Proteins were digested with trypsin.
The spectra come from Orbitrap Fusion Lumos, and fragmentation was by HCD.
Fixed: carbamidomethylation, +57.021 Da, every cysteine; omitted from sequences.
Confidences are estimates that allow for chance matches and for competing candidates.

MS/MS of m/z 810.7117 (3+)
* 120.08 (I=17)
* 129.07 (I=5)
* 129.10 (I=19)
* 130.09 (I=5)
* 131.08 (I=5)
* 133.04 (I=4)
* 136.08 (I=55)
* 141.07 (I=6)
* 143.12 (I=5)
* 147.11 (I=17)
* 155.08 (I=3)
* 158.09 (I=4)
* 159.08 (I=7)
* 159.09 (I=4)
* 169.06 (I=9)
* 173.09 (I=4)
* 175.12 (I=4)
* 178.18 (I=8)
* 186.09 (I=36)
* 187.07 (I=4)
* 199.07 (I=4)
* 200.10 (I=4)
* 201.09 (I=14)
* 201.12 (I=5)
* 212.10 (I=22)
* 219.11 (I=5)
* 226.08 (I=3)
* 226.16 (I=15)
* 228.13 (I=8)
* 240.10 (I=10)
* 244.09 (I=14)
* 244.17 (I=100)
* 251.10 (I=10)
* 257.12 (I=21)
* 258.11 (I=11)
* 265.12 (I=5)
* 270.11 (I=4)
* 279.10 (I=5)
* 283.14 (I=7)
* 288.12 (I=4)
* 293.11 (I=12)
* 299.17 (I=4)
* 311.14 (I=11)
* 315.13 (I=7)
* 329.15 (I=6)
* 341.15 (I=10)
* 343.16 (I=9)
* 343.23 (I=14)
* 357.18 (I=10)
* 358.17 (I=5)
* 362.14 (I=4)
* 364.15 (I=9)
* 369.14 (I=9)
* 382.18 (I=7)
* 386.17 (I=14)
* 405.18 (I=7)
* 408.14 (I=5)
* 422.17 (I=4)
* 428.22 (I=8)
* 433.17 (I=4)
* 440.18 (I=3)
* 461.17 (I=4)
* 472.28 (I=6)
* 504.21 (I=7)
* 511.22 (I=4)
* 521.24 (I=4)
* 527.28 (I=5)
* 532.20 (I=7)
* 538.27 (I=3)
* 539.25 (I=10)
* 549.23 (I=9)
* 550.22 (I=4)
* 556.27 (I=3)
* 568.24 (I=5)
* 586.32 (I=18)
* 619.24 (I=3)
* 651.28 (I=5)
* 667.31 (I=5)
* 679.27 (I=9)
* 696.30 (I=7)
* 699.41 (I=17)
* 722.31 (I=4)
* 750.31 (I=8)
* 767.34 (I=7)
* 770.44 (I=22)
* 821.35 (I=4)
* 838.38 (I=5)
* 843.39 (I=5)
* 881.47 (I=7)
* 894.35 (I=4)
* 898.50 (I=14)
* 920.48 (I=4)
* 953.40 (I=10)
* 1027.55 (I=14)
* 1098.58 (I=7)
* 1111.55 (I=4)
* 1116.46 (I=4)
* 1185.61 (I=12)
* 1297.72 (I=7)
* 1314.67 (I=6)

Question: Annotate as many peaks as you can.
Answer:
* 120.08 = Imm-F
* 129.10 = y1-H2O
* 130.09 = y1-NH3
* 131.08 = int(SA-CO)
* 136.08 = Imm-Y
* 141.07 = int(SA-H2O)
* 147.11 = y1
* 158.09 = a2
* 159.08 = int(SA)
* 169.06 = b2-NH3
* 173.09 = int(AE-CO)
* 186.09 = b2
* 187.07 = int(AD)
* 200.10 = int(QA)
* 201.09 = int(AE)
* 219.11 = int(FA)
* 226.08 = int(NE-H2O)
* 226.16 = y2-H2O
* 228.13 = int(LN)
* 240.10 = b3-NH3
* 244.09 = int(NE)
* 244.17 = y2
* 251.10 = int(DY-CO)
* 257.12 = b3
* 258.11 = int(EQ)
* 265.12 = int(EY-CO)
* 270.11 = int(ESA-H2O)
* 279.10 = int(DY)
* 283.14 = int(YF-CO)
* 288.12 = int(ESA)
* 293.11 = int(EY)
* 299.17 = int(ALN)
* 311.14 = int(YF)
* 315.13 = int(NAE)
* 329.15 = int(AEQ)
* 343.16 = int(NEV)
* 343.23 = y3
* 357.18 = int(LNE)
* 358.17 = a4
* 364.15 = int(AEY)
* 369.14 = b4-NH3
* 382.18 = int(YFA)
* 386.17 = b4
* 405.18 = int(FAAD)
* 408.14 = int(DYE)
* 422.17 = int(EYF-H2O)
* 428.22 = int(ALNE)
* 440.18 = int(EYF)
* 472.28 = y4
* 511.22 = int(AEYF)
* 521.24 = a5
* 532.20 = b5-NH3
* 549.23 = b5
* 586.32 = y5
* 679.27 = b6-NH3
* 696.30 = b6
* 699.41 = y6
* 750.31 = b7-NH3
* 767.34 = b7
* 770.44 = y7
* 821.35 = b8-NH3
* 838.38 = b8
* 881.47 = y8-NH3
* 898.50 = y8
* 953.40 = b9
* 1027.55 = y9
* 1098.58 = y10
* 1116.46 = b10
* 1185.61 = y11
* 1314.67 = y12

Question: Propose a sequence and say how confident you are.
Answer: ANAEYFAADYESAEQALNEVPK
Match confidence: confident, 99%

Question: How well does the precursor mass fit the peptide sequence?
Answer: Since the calculated m/z is 810.7080, the error works out to +4.5 ppm.

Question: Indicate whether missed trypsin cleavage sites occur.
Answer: Count: 0.

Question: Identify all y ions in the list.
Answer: y1, y2, y3, y4, y5, y6, y7, y8, y9, y10, y11 and y12.

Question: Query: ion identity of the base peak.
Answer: m/z 244.17 = y2; the last 2 residues (PK), charge 1+.